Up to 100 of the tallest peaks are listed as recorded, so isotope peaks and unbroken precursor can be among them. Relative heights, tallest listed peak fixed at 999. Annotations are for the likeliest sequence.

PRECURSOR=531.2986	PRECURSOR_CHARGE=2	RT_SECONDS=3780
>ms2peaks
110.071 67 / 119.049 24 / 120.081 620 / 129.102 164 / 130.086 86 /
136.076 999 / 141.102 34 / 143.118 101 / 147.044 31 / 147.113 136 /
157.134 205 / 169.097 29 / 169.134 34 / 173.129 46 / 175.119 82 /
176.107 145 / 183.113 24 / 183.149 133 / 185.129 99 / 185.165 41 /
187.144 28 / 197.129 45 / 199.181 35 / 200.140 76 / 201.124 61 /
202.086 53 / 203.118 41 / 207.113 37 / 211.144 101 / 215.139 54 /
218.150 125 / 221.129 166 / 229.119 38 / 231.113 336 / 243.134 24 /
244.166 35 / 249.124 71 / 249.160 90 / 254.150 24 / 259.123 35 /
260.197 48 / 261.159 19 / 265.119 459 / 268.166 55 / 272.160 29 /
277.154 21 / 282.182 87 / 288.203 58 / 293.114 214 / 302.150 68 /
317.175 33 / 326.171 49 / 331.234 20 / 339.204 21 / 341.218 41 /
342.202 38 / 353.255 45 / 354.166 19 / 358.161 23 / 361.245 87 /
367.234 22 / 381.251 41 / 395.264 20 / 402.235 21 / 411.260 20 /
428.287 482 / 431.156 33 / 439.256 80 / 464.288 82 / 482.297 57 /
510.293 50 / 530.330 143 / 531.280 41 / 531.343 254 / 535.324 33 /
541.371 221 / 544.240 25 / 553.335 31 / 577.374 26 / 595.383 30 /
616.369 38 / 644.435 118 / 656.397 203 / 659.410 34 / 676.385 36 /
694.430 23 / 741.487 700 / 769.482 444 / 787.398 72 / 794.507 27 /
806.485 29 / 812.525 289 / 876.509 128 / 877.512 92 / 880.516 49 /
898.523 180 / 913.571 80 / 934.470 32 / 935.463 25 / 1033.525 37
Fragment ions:
147.11 y1 +K
218.15 y2 +A
331.23 y3 +I
428.29 y4 +P
541.37 y5 +L
656.40 y6 +D
769.48 y7 +L
898.52 y8 +E
293.11 b2 +YE
129.10 y1-H2O
130.09 y1-NH3
200.14 y2-H2O
201.12 y2-NH3
411.26 y4-NH3
880.52 y8-H2O
265.12 a2
282.18 internal PIA
326.17 internal DLP
342.20 internal LDL
358.16 internal ELD
395.26 internal LPIA
439.26 internal LDLP
136.08 imm(Y)
ID: YELDLPIAK
Reliability: 0.99
Calculated mass: 1060.5805 Da
Cleavages seen: 8 of 8
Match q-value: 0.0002
Peptide ends: one end was not made by the enzyme

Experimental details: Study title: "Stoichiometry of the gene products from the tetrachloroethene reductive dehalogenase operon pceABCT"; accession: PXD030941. The sample was digested using trypsin. What were the spectra measured on? Orbitrap Exploris 480.